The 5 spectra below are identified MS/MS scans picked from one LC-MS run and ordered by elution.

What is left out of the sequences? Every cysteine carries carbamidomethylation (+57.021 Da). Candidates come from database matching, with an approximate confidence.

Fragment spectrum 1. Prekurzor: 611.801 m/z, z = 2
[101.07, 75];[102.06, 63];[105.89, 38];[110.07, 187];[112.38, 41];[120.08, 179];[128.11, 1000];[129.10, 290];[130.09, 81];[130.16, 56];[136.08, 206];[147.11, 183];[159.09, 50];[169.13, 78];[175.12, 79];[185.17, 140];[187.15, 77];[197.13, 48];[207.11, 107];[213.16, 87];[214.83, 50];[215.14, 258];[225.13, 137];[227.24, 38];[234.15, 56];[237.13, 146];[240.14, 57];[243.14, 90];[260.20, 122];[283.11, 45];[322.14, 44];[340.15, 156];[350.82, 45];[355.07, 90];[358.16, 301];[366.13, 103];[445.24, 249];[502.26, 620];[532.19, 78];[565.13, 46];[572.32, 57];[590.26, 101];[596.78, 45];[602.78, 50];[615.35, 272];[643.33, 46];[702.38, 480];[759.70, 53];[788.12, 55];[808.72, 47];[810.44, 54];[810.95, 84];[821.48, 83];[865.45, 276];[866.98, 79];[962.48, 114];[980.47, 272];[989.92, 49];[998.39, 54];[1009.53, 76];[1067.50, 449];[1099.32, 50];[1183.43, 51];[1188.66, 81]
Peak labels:
y1+ 147.11
y2+ 234.15
y4+ 445.24
y5+ 502.26
y6+ 615.35
y7+ 702.38
y8+ 865.45
y9+ 980.47
y10+ 1067.50
b2+ 243.14
b3+ 358.16
y1-H2O+ 129.10
y1-NH3+ 130.09
b2-H2O+ 225.13
b3-H2O+ 340.15
a1+ 128.11
a2+ 215.14
int SDY 366.13
immonium Y 136.08
Call: (+42.01)-LSDYSIGPNSK (prob. 99%)
Protein match: Ubiquitin-like protein 4A (UBL4A, P11441); Taxon: Homo sapiens

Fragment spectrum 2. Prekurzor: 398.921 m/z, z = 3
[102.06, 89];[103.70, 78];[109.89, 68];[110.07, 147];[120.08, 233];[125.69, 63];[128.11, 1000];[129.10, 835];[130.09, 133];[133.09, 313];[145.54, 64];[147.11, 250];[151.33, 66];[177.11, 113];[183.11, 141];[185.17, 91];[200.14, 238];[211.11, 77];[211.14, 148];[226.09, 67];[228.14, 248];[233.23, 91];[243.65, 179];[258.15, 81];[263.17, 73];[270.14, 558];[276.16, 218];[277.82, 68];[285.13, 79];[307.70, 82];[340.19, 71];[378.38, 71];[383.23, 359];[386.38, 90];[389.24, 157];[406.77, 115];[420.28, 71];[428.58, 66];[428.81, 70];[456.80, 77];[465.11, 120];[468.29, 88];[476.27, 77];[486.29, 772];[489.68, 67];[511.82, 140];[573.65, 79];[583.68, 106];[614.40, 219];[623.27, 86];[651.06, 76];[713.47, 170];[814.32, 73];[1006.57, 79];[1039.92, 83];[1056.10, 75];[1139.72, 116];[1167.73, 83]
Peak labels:
y1+ 147.11
y2+ 276.16
y3+ 389.24
y4+ 486.29
y4++ 243.65
y5+ 614.40
y5++ 307.70
y7++ 406.77
b2+ 270.14
b3+ 383.23
y1-H2O+ 129.10
y1-NH3+ 130.09
y2-H2O+ 258.15
y4-H2O+ 468.29
y9-NH3++ 511.82
a1+ 128.11
int NL-CO 200.14
int PL 211.14
int NL 228.14
immonium E 102.06
Call: (+42.01)-LNLVVKPLEK (prob. 99%)
Protein match: Ubiquitin-like protein 4A (UBL4A, P11441); Taxon: Homo sapiens

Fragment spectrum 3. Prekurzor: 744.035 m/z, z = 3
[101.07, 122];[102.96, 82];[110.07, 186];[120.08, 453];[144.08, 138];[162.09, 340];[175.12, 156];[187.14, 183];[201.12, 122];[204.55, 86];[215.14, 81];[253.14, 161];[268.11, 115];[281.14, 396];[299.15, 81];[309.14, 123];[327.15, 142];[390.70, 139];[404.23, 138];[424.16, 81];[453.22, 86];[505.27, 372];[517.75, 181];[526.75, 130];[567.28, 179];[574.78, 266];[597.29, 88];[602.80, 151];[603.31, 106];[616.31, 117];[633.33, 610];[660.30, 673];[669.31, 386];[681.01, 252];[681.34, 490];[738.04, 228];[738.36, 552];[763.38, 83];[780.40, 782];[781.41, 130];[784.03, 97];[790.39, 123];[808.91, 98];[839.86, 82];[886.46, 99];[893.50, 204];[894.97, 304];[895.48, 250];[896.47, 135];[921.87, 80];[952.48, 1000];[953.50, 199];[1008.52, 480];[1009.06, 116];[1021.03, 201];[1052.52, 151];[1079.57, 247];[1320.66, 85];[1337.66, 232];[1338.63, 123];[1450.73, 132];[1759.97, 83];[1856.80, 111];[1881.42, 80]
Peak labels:
y1+ 175.12
y3+ 404.23
y4+ 505.27
y4++ 253.14
y5+ 633.33
y6+ 780.40
y6++ 390.70
y7+ 893.50
y8+ 1008.52
y15++ 894.97
y16++ 952.48
y17++ 1021.03
y17+++ 681.01
b2+ 327.15
b8++ 526.75
b11++ 669.31
y5-NH3+ 616.31
y6-NH3+ 763.38
y15-NH3++ 886.46
b2-H2O+ 309.14
b3-H2O+ 424.16
b6-H2O+ 790.39
b7-H2O++ 453.22
b8-H2O++ 517.75
b9-H2O++ 567.28
b10-H2O++ 602.80
b11-H2O++ 660.30
a1+ 162.09
a2+ 299.15
prec-H2O+++ 738.04
prec-NH3+++ 738.36
immonium Q 101.07
immonium H 110.07
immonium F 120.08
y17+++ 13C 681.34
Call: (+42.01)-FHDLRPDEVADLFQTTQR (prob. 99%)
Protein match: Bis(5'-adenosyl)-triphosphatase (FHIT, P49789); Taxon: Homo sapiens

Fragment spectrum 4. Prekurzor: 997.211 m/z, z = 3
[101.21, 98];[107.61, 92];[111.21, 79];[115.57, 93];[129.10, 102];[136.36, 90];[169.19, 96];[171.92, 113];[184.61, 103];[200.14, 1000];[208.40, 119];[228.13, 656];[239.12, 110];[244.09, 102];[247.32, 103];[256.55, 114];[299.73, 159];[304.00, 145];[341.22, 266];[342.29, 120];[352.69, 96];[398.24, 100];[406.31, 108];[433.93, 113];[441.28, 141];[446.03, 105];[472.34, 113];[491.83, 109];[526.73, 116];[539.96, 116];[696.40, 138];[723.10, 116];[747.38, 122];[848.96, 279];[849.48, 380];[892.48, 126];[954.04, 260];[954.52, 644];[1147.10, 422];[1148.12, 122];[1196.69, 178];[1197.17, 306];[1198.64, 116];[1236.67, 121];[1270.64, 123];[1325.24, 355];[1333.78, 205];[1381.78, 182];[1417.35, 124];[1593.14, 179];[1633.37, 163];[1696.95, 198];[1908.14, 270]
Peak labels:
y8+ 892.48
y16++ 848.96
y18++ 954.04
y22++ 1147.10
b2+ 228.13
b3+ 341.22
b4+ 398.24
b7+ 696.40
y1-H2O+ 129.10
a2+ 200.14
Call: NILGAQVSEAVPLPEHGVSVVFVNLGNTK as its M+1 isotope (prob. 90%)
Protein match: Methylmalonyl-CoA epimerase, mitochondrial (MCEE, Q96PE7); Taxon: Homo sapiens

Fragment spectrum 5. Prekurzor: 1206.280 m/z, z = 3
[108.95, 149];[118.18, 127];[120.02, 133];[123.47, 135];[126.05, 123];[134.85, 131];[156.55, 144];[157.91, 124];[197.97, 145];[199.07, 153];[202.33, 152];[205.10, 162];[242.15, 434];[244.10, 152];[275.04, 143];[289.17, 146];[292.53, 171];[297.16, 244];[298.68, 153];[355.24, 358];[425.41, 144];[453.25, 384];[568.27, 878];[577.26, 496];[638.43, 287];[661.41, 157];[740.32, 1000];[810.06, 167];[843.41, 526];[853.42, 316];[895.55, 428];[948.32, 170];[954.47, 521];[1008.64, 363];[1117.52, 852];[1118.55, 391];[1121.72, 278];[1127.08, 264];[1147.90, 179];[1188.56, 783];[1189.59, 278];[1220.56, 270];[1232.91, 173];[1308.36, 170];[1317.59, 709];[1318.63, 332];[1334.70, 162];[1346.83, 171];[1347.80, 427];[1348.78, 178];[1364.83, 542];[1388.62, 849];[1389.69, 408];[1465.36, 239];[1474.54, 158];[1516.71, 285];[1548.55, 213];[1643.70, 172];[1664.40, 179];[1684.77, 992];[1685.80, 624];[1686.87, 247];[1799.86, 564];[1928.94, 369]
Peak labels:
y2+ 289.17
y4+ 577.26
y5+ 740.32
y6+ 853.42
y7+ 954.47
y8+ 1117.52
y9+ 1188.56
y10+ 1317.59
y11+ 1388.62
y12+ 1516.71
y14+ 1684.77
b2+ 242.15
b3+ 355.24
b6+ 638.43
b8+ 895.55
b10+ 1121.72
int PAQ 297.16
int PNIQ 453.25
Call: QILLGIQELLNEPNIQDPAQAEAYTIYCQNR as its M+1 isotope (prob. 85%)
Protein match: SUMO-conjugating enzyme UBC9 (UBE2I, P63279); Taxon: Homo sapiens

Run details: Sampled organism(s): Homo sapiens. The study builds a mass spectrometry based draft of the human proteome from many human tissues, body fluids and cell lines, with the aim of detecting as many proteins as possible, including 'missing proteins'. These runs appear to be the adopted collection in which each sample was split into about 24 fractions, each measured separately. Digestion was done with trypsin. Fragmentation was done with HCD.